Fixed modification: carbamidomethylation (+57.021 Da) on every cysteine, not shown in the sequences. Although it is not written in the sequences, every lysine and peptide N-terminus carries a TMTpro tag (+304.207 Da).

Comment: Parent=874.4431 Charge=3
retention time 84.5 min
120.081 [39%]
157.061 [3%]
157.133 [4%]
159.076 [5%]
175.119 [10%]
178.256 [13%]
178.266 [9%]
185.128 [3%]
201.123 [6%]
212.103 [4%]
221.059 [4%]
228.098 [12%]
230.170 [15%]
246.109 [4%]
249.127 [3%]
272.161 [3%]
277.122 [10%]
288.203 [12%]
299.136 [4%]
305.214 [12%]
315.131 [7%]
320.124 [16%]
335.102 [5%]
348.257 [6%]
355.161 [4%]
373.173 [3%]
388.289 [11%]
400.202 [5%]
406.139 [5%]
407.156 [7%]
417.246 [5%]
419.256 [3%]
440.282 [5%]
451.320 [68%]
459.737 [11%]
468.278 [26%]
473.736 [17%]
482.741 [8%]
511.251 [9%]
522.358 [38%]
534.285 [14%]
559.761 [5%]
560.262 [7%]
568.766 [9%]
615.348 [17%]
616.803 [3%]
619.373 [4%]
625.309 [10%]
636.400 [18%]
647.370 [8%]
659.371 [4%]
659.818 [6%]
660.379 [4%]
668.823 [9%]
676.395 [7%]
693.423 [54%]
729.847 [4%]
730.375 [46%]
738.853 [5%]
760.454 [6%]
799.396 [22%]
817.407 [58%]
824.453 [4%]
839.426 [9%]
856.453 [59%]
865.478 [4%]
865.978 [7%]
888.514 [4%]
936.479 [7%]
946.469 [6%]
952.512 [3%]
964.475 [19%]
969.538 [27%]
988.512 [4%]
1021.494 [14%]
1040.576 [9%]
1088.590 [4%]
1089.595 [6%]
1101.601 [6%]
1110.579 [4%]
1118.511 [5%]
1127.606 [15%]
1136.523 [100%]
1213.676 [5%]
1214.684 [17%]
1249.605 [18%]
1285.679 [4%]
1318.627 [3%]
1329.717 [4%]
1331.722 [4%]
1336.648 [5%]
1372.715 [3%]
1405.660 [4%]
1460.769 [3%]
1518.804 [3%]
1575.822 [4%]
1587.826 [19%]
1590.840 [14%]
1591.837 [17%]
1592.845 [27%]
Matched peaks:
| m/z | ion |
|---|---|
| 120.081 | immonium F |
| 157.133 | int AI-CO |
| 159.076 | int SA |
| 185.128 | int AI |
| 201.123 | int LS |
| 221.059 | int M[Dioxidation]G |
| 228.098 | int SSA-H2O |
| 246.109 | int SSA |
| 249.127 | int IM[Dioxidation]-CO |
| 272.161 | int SAI |
| 277.122 | int IM[Dioxidation] |
| 305.214 | cleaved tag |
| 320.124 | int FGD |
| 335.102 | int M[Dioxidation]GN |
| 373.173 | int GDLS |
| 406.139 | int M[Dioxidation]GNA |
| 407.156 | int DSFG |
| 440.282 | a1 |
| 451.320 | y1 |
| 468.278 | b1 |
| 522.358 | y2 |
| 615.348 | b2 |
| 619.373 | y3-NH3 |
| 636.400 | y3 |
| 676.395 | y4-NH3 |
| 693.423 | y4 |
| 730.375 | b3 |
| 799.396 | b4-H2O |
| 817.407 | b4 |
| 839.426 | y5-NH3 |
| 856.453 | y5 |
| 936.479 | a5 |
| 946.469 | y16^2+ |
| 952.512 | y6-NH3 |
| 964.475 | b5 |
| 969.538 | y6 |
| 1021.494 | b6 |
| 1040.576 | y7 |
| 1110.579 | y8-NH3 |
| 1118.511 | b7-H2O |
| 1127.606 | y8 |
| 1136.523 | b7 |
| 1249.605 | b8 |
| 1285.679 | y10 |
| 1318.627 | b9-H2O |
| 1336.648 | b9 |
| 1372.715 | y11 |
| 1405.660 | b10-H2O |
Shortlist:
1. YFDSFGDLSSASAIM[Dioxidation]GNAK (90%)
Modifications: dioxidation on M15 | Explained intensity: 67% | Order taken from the database: S10-A11

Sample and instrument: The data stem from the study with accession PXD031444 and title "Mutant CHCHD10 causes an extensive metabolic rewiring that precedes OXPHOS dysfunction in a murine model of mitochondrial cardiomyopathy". Organism: Mus musculus. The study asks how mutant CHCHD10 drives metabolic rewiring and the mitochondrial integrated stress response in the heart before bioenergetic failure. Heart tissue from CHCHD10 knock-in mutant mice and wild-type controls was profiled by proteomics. The sample: material: heart. The digestion used trypsin. Instrument used: Orbitrap Fusion Lumos. Fragmentation used: HCD.